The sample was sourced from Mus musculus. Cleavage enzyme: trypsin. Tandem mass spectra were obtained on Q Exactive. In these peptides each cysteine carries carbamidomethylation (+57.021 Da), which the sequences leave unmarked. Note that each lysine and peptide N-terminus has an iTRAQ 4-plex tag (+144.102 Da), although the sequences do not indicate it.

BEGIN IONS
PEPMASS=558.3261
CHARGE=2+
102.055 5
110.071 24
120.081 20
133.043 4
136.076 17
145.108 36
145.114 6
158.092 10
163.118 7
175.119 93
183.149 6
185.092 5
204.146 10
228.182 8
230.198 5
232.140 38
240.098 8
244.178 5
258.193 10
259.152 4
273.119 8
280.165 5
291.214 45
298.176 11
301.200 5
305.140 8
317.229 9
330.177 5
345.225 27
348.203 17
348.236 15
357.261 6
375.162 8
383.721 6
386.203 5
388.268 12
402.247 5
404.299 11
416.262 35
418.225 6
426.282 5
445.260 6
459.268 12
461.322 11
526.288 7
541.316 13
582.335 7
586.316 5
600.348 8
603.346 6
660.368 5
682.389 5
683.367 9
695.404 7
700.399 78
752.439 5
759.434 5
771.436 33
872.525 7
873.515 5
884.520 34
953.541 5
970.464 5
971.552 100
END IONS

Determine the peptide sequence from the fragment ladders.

The neutral mass of the precursor (m/z 558.3261, 2+) is 1114.638 Da.

y ions: C-terminus first, starting mass water plus a proton (19.018):
y1 175.119: +156.101 = R
y 603.346: +428.227 = a gap that this step does not resolve
y 700.399: +97.053 = P
y 771.436: +71.037 = A
y 884.520: +113.084 = L/I
Difference between MH+ and the last y ion: 231.12 = S with the terminal +144.10

b-ion ladder, read starting at the N-terminus, from a single proton (1.007):
b1 232.140: +231.133 = S with the terminal +144.10
b2 345.225: +113.085 = L/I
b3 416.262: +71.037 = A
b5 600.348: +184.086 = possibly P + S

Given the precursor mass, the b ion at 600.348 and the y ion at 603.346 break bonds that are 87.04 apart: S
Given the precursor mass, the b ion at 600.348 and the y ion at 175.119 break bonds that are 341.19 apart: a gap that this step does not resolve

The steps fix SLAPS(341.19 Da)R, where a mass stands for residues that they leave open. Mass does not tell L from I, so L stands for either.

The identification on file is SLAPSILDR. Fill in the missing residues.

Gap 341.19 -> ILD (341.195)
The peptide's calculated mass is 1114.647 Da.

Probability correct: 0.90
Matched peaks:
145.108,cleaved tag
158.092,y1-NH3
175.119,y1
185.092,PS internal
204.146,a1
232.140,b1
273.119,y2-NH3
280.165,PSI-H2O internal
298.176,PSI internal
317.229,a2
345.225,b2
386.203,y3-NH3
388.268,a3
416.262,b3
526.288,PSILD internal
582.335,b5-H2O
586.316,y5-NH3
600.348,b5
603.346,y5
682.389,y6-H2O
683.367,y6-NH3
700.399,y6
771.436,y7
884.520,y8